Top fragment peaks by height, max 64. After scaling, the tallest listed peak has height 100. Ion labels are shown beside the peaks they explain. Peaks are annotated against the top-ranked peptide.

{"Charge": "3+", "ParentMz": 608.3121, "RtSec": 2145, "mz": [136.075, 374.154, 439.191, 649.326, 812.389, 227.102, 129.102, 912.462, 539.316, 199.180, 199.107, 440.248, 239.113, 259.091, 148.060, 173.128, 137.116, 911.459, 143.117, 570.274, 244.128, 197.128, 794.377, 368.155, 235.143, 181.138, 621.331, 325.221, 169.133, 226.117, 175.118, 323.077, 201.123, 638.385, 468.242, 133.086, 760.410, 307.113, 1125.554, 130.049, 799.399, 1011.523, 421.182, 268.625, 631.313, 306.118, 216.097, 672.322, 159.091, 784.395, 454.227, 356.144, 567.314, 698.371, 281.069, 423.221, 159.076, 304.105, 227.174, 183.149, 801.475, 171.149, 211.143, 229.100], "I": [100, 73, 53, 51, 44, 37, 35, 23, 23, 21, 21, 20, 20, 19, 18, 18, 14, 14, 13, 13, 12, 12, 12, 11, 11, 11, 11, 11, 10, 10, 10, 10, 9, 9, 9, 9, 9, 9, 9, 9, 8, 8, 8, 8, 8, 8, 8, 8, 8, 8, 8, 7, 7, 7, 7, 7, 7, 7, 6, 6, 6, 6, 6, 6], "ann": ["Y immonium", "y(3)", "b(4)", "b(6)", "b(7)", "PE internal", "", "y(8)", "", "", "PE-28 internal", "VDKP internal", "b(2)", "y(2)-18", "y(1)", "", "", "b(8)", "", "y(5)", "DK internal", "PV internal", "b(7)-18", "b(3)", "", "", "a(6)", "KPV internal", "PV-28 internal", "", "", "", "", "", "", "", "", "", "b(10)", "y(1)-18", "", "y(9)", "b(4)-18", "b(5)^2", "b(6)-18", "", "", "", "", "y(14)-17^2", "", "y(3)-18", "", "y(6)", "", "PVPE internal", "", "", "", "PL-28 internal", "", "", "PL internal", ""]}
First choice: HTEAPLYVVDKPVPEE, near certain, 99%
Modified residues: none
Chemical formula: C83H127N19O27
Mass error: -0.2 ppm
Explained intensity: 67%
From protein: Inactive tyrosine-protein kinase 7 (PTK7, Q13308)
Protein positions: 674-689
Taxon: Homo sapiens
Observed mass: 1821.914 Da
Residues whose order the peaks leave open: H1-T2, V9-D10, P12-V13, P14-E15

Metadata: Material from Homo sapiens was analysed. Recorded for this sample: strain: MDA-MB-231; material: conditioned medium (secretome); method: SILAC, Q Exactive. Note that fragmentation was by HCD.